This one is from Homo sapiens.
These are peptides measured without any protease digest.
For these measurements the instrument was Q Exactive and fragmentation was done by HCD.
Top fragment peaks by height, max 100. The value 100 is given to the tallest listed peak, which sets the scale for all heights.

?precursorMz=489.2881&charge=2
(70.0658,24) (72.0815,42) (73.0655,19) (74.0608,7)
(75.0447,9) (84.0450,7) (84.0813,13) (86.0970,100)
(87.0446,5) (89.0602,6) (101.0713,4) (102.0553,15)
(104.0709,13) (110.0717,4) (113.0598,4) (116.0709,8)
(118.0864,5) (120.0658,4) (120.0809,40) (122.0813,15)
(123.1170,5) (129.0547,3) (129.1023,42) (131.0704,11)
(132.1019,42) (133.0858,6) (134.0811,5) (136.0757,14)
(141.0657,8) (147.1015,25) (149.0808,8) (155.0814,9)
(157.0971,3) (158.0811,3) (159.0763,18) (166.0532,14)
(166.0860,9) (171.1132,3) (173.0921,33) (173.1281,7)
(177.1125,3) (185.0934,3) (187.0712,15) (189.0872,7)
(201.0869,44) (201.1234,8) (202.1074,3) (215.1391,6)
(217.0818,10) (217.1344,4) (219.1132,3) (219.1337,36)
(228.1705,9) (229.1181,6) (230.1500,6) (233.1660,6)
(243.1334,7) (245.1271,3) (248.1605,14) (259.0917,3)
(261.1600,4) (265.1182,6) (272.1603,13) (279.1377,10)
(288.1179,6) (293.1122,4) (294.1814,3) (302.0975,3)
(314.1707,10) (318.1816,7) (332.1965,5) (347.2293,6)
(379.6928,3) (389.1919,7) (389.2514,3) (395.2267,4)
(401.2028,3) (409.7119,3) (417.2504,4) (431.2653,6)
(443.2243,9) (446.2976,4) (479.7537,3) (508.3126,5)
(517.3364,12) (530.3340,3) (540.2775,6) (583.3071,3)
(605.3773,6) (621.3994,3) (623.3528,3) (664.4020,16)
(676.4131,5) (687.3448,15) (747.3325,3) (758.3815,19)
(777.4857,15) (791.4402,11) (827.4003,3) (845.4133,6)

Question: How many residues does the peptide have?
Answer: Residue count: 9.

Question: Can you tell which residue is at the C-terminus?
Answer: T, that is, threonine.

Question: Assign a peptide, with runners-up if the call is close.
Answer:
  AELFAVVKT | 0.99

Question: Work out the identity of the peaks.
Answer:
72.0815  V immonium
74.0608  T immonium
84.0450  E-H2O immonium
84.0813  K-NH3 immonium
86.0970  L/I immonium
102.0553  y1-H2O
120.0658  y1
120.0809  F immonium
173.0921  a2
201.0869  b2
215.1391  y4-NH3++
230.1500  y2-H2O
248.1605  y2
314.1707  b3
318.1816  int FAV
332.1965  int LFA
347.2293  y3
389.2514  y7++
417.2504  int FAVV
431.2653  int LFAV
443.2243  b4-H2O
446.2976  y4
517.3364  y5
664.4020  y6
777.4857  y7

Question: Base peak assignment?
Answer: The m/z 86.0970 peak is L/I immonium, meaning the immonium ion of leucine or isoleucine.

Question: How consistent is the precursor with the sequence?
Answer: That is an error of +2.4 ppm, since the calculated m/z is 489.2869.

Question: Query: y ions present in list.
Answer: y1, y2, y3, y4, y5, y6 and y7.

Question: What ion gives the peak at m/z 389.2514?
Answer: For m/z 389.2514, the assignment is y7++: the last 7 residues (LFAVVKT), charge 2+.